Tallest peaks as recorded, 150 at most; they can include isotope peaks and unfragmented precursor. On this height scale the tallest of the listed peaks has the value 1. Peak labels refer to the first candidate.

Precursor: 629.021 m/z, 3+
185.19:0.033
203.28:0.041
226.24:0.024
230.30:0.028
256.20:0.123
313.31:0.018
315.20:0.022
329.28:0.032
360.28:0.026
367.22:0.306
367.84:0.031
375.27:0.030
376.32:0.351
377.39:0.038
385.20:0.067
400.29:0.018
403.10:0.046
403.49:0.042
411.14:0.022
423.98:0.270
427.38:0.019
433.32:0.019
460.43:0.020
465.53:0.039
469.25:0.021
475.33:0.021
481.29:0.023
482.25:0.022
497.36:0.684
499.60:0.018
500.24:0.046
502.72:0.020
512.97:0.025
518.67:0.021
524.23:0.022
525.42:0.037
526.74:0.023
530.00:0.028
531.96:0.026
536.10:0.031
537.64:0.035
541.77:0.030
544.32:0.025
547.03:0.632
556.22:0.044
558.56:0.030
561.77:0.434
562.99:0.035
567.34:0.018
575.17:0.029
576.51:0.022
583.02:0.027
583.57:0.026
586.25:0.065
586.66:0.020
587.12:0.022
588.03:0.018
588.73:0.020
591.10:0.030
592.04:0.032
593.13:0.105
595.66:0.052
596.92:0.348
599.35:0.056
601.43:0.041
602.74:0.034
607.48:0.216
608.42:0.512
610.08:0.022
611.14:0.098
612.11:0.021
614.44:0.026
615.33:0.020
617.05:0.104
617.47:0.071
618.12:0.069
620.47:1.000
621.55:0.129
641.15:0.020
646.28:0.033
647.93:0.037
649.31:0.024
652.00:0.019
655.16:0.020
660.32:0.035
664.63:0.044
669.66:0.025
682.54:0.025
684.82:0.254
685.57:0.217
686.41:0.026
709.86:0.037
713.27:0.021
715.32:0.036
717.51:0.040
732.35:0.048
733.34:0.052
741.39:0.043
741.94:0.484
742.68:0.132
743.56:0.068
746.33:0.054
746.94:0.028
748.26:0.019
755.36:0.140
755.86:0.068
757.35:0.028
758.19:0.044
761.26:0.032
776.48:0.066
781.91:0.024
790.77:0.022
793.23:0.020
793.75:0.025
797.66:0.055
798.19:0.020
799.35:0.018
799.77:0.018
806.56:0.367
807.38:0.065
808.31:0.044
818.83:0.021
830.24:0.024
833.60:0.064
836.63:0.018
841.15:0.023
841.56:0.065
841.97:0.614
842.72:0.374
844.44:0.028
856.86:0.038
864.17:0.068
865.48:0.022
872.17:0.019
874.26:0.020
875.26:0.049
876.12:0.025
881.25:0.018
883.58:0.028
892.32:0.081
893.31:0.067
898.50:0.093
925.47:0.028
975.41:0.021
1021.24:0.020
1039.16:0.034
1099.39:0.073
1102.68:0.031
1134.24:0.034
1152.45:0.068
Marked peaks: b3-H2O = 256.20; y2++ = 367.22; y1 = 376.32; y1 isotope = 377.39; b4 = 403.10; y3++ = 423.98; y4++ = 497.36; y5++ = 547.03; y10+++ = 561.77; y6++ = 620.47; b6 = 646.28; y7++ = 684.82; y8++ = 741.94; b11++ = 755.36; y9++ = 806.56; y10++ = 841.97; b8 = 892.32; b10 = 1152.45
Candidate peptides:
1. TTAENEFVM(ox)LK(tmt)K(tmt): almost certain, 99%
Mods: oxidation on M9, a TMT 6/10/11-plex tag on K11 and a TMT 6/10/11-plex tag on K12
Formula: C78[13C]8H143N17[15N]2O25S
Calculated monoisotopic mass: 1884.0432 Da
Backbone bonds with an ion: 10 of 11
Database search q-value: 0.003
Protein: Keratin, type II cytoskeletal 5 (KRT5, P13647)
Observed mass: 1884.041 Da
Order not fixed by the main ion series: none

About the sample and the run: The origin of the sample is Paulinella chromatophora. The peptides result from digestion with trypsin. Precursors were fragmented using CID; instrument: Orbitrap Fusion Lumos. Fragment tolerance: 0.5 m/z.